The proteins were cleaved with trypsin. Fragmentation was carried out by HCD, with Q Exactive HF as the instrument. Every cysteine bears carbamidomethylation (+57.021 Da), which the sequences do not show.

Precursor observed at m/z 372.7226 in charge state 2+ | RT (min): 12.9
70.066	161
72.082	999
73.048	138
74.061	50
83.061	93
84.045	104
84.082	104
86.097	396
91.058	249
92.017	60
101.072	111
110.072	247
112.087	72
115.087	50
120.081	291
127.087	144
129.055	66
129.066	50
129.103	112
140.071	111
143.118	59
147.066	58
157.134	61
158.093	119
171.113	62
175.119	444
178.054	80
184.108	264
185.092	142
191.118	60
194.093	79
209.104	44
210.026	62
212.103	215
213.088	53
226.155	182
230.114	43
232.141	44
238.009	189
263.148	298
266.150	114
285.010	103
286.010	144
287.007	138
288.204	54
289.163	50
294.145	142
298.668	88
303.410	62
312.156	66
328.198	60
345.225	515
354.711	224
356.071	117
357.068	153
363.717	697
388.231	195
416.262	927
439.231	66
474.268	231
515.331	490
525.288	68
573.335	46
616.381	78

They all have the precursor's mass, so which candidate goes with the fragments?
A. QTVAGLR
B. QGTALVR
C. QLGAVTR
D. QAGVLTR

It is A, QTVAGLR. Matched b and y ions: 7 for A, 2 for B, 2 for C and 2 for D.

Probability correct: 99%
Assigned peaks:
m/z 72.082: imm(V)
m/z 74.061: imm(T)
m/z 84.045: imm(Q-NH3)
m/z 86.097: imm(L/I)
m/z 101.072: a1
m/z 112.087: imm(R-NH3)
m/z 129.066: int. AG
m/z 143.118: int. VA-CO
m/z 158.093: y1-NH3
m/z 171.113: int. VA
m/z 175.119: y1
m/z 212.103: b2-H2O
m/z 213.088: b2-NH3
m/z 230.114: b2
m/z 288.204: y2
m/z 312.156: b3-NH3
m/z 328.198: y3-NH3
m/z 345.225: y3
m/z 363.717: precursor-H2O 2+
m/z 416.262: y4
m/z 439.231: b5-H2O
m/z 515.331: y5
m/z 616.381: y6